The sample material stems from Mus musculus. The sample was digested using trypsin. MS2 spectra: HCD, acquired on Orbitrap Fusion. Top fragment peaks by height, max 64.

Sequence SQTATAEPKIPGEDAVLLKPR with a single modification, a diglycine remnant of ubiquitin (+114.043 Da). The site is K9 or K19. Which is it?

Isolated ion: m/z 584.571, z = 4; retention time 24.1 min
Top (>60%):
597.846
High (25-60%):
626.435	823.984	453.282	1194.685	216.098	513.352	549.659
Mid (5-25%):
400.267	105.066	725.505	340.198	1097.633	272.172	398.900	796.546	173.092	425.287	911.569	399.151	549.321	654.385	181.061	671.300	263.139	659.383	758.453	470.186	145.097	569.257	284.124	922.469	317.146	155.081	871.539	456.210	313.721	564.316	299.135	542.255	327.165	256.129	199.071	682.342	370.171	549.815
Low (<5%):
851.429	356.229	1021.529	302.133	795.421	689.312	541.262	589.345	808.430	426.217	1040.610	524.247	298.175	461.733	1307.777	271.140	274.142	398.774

The modification is on K9: SQTATAEPK(+114.04)IPGEDAVLLKPR. y11^2+ at 597.846, y5 at 626.435 and y11 at 1194.685: consistent with K9, not with K19.

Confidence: near certain
Explained peaks:
m/z 272.172: y2
m/z 400.267: y3
m/z 513.352: y4
m/z 626.435: y5
m/z 313.721: y5^2+
m/z 725.505: y6
m/z 796.546: y7
m/z 398.774: y7^2+
m/z 911.569: y8
m/z 1040.610: y9
m/z 1097.633: y10
m/z 549.321: y10^2+
m/z 1194.685: y11
m/z 597.846: y11^2+
m/z 398.900: y11^3+
m/z 1307.777: y12
m/z 654.385: y12^2+
m/z 823.984: y14^2+
m/z 549.659: y14^3+
m/z 216.098: b2
m/z 317.146: b3
m/z 689.312: b7
m/z 199.071: b2-17
m/z 299.135: b3-18
m/z 370.171: b4-18
m/z 542.255: b6-18
m/z 671.300: b7-18
m/z 145.097: internal-TA-28
m/z 155.081: internal-PG
m/z 173.092: internal-TA
m/z 256.129: internal-TAT-18
m/z 274.142: internal-TAT
m/z 284.124: internal-PGE
m/z 302.133: internal-TAE
m/z 340.198: internal-PK(+114.04)
m/z 356.229: internal-K(+114.04)I
m/z 399.151: internal-PGED
m/z 453.282: internal-PK(+114.04)I
m/z 470.186: internal-PGEDA
m/z 569.257: internal-PGEDAV